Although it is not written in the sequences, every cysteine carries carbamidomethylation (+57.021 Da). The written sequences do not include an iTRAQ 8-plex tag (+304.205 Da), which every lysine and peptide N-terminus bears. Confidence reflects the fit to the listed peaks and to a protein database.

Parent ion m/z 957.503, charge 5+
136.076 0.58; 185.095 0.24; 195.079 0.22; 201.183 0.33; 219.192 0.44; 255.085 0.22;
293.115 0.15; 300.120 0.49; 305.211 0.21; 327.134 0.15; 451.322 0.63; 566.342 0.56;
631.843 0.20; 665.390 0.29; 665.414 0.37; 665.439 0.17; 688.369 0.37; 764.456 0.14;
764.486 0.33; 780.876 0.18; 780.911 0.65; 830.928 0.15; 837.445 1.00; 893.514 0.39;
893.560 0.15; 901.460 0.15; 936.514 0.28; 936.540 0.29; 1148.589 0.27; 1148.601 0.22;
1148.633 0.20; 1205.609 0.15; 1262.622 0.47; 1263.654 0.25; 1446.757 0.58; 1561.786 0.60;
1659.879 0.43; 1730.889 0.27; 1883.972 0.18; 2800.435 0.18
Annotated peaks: y1 +K 451.322, y2 +D 566.342, y3 +V 665.414, y4 +V 764.486, y5 +E 893.514, b4 837.445, b5 +V 936.514, b7 +PD 1148.601, b8 +G 1205.609, b9 +G 1262.622, b10++ +L 688.369, b11 +A 1446.757, b12++ +N 780.911, b13 +V 1659.879, b14 +A 1730.889, b24 2800.435, int PSD 300.120, Y immonium 136.076, intact tag 305.211
Call: FRNDVPDGGLANVAATVMNLHGFVAPSDYETTLIEVVDK
P(correct): 90%
Molecular formula: C199[13C]14H336N54[15N]2O66S
Bond coverage: 16 of 38
Stretches of unproven order: F1-D4, P6-D7, A15-V24, A25-I34

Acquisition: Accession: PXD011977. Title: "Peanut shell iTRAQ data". This one is from Arachis hypogaea. The sample: run type: fraction series; material: shell; extract: high-pH reversed-phase peptide fraction; itraq channels: mixed treatment conditions. Protease for the digest: trypsin. Instrument for these spectra: TripleTOF 5600.